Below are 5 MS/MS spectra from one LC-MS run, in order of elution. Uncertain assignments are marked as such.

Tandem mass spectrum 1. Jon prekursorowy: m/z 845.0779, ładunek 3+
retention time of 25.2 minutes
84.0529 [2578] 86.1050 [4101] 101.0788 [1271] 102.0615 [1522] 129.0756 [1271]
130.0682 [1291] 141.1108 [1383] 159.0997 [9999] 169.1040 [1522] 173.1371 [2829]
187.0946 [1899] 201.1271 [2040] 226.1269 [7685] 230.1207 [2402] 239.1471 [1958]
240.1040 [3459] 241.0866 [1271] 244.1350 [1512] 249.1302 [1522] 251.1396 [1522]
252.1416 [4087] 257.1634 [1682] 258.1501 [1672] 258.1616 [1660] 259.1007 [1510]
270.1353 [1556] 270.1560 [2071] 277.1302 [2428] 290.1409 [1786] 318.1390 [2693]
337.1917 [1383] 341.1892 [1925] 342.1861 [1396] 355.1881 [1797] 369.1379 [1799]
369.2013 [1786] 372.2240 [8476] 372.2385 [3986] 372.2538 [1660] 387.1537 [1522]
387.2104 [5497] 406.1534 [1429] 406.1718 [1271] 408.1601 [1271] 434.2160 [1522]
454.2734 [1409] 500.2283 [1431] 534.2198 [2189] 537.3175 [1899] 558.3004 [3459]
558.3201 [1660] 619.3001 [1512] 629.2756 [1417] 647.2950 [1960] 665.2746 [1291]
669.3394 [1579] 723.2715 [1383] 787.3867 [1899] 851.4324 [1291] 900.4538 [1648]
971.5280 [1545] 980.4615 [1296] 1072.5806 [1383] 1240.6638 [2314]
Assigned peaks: 372.2240 y(3), 558.3004 y(4), 971.5280 y(8), 1072.5806 y(9), 1240.6638 y(11), 201.1271 b(2), 387.2104 b(3), 257.1634 y(2)-18, 258.1501 y(2)-17, 355.1881 y(3)-17, 669.3394 y(5)-17, 500.2283 b(4)-18, 647.2950 b(5)-18, 369.1379 internal EEQ-18, 387.1537 internal EEQ, 406.1534 internal FEE, 408.1601 internal MFE, 534.2198 internal FEEQ
Top candidate: SLWMFEEQIEPATALTQWPQK
P(correct): 0.90
Elemental formula: C117H173N27O34S
Precursor error: -9.5 ppm
Species: Helicobacter pylori

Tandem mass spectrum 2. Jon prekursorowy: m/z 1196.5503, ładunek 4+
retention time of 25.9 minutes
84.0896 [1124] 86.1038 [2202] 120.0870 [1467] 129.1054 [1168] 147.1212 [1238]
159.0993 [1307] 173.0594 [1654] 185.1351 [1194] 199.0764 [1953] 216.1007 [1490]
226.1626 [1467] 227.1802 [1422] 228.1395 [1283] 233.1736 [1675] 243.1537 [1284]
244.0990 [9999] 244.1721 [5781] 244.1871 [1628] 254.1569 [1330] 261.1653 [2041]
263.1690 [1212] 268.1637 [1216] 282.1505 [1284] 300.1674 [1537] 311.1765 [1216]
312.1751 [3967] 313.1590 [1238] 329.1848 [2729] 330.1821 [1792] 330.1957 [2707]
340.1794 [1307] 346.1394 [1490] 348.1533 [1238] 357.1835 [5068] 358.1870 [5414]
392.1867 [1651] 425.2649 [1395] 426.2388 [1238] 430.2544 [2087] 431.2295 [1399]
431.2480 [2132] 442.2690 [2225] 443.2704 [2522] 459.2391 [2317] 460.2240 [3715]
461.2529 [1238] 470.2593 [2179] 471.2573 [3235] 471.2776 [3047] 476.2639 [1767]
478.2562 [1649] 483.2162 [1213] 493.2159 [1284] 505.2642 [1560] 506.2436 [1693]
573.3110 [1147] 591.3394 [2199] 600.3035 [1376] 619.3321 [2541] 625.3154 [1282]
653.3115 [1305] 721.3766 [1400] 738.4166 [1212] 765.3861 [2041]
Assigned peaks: nothing assigned
Top candidate: no confident match

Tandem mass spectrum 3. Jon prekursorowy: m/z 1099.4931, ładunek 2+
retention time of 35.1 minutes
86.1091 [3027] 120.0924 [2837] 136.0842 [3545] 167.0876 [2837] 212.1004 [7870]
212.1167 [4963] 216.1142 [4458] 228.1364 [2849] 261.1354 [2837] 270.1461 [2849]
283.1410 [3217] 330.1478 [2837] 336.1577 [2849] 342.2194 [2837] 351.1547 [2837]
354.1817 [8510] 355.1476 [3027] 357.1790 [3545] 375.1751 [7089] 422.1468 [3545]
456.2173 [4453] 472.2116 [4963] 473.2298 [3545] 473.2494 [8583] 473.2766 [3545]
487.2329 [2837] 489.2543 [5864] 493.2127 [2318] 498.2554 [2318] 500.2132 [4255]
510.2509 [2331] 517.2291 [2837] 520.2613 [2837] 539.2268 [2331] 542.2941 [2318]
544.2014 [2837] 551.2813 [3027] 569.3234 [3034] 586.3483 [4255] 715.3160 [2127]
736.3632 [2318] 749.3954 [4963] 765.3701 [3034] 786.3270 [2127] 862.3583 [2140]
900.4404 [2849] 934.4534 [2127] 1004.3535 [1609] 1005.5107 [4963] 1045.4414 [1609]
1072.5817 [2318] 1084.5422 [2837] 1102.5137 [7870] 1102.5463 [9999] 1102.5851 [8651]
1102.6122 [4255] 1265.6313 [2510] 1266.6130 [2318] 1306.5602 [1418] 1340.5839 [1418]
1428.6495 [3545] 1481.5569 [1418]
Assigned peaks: nothing assigned
Top candidate: unassigned
Some peaks fit a peptide that may have been co-isolated: GLGWEYM[+15.9949]GEWNGLFPNYYPANAYLPGGSR, charge 3, m/z 1099.15; its peaks: 228.1364 b(3), 473.2494 y(5), 749.3954 y(7), 1005.5107 y(10), 1265.6313 y(12)

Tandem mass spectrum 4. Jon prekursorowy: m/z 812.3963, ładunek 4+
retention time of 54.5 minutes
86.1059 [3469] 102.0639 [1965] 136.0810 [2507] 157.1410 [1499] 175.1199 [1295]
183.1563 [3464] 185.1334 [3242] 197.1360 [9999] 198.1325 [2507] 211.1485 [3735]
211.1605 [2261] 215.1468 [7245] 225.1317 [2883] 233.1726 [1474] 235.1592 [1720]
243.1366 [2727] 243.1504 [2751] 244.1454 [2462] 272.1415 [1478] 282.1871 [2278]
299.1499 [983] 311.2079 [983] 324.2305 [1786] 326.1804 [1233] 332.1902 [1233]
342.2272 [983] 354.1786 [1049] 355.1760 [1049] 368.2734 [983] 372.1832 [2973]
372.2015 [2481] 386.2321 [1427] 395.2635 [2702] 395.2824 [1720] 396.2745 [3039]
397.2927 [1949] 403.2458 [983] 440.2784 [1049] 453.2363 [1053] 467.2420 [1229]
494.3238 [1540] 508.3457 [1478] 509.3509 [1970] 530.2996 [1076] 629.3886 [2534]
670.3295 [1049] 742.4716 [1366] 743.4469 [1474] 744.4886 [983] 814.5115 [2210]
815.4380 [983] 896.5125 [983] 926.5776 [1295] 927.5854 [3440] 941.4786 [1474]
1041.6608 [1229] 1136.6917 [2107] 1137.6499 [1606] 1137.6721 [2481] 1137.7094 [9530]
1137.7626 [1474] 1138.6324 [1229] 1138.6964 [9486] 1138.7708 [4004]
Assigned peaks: nothing assigned
Top candidate: unknown

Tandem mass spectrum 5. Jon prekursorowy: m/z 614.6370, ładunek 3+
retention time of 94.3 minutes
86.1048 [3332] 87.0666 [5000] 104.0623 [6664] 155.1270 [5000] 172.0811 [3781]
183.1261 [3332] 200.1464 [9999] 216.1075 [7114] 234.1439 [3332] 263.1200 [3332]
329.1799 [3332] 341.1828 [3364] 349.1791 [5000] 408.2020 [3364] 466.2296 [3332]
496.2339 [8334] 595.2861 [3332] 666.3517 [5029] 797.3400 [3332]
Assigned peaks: 234.1439 y(2), 349.1791 y(3), 496.2339 y(4), 595.2861 y(5), 666.3517 y(6), 329.1799 b(3), 200.1464 a(2)
Top candidate: NLTNLMLNMMAVFDSK
P(correct): 0.90
Elemental formula: C79H132N20O24S3
Precursor error: +0.3 ppm

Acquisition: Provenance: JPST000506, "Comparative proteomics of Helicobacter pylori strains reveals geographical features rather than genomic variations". Conditions of this sample: organism: Helicobacter pylori. Peptides were produced with trypsin as the protease.